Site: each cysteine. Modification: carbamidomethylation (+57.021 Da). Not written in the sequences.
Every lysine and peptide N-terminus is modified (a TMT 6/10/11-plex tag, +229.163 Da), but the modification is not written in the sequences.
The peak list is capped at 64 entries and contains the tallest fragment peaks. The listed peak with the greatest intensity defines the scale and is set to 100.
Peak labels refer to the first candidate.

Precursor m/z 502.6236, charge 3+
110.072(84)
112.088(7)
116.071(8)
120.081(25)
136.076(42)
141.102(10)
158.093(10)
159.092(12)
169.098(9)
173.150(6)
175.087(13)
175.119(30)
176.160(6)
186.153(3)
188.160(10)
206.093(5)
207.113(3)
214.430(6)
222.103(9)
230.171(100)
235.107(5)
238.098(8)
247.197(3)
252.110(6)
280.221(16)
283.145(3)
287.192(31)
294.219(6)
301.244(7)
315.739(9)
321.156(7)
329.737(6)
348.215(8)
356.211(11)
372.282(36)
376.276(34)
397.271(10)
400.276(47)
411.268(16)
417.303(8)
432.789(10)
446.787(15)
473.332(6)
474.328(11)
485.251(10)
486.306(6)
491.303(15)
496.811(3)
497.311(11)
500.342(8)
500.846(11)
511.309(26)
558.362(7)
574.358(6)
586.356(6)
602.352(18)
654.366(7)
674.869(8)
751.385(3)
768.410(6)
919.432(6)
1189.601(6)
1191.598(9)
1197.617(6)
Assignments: 175.119 is y1 +R; 485.251 is y3 +FY; 919.432 is y7; 294.219 is b1^2 +K; 329.737 is b2^2 +A; 411.268 is b3^2 +Y; 446.787 is b4^2 +A; 511.309 is b5^2 +E; 158.093 is y1-17; 321.156 is y2-17; 112.088 is imm R-17; 120.081 is imm F; 136.076 is imm Y; 230.171 is cleaved tag
Call: KAYAEFYR (confident)
Molecular formula: C66[13C]8H110N14[15N]2O17
Calculated mass: 1504.8444 Da
Explained intensity: 34%
Cleavages seen: 6 of 7
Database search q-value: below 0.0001
Source protein: Cytochrome c oxidase subunit 6C (Cox6c, Q9CPQ1)
Stretches of unproven order: F6-Y7

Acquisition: Sample organism: Mus musculus. Gastrocnemius or tibialis anterior lysed in SDC, trypsin digested, TMT 10-plex labeled, high-pH fractionated into 12 fractions; nanoLC (EASY-nLC 1000, C18, 90 min gradient) on Q Exactive HF, HCD. Sample details: material: skeletal muscle. The protease here was trypsin. Measured on Q Exactive HF.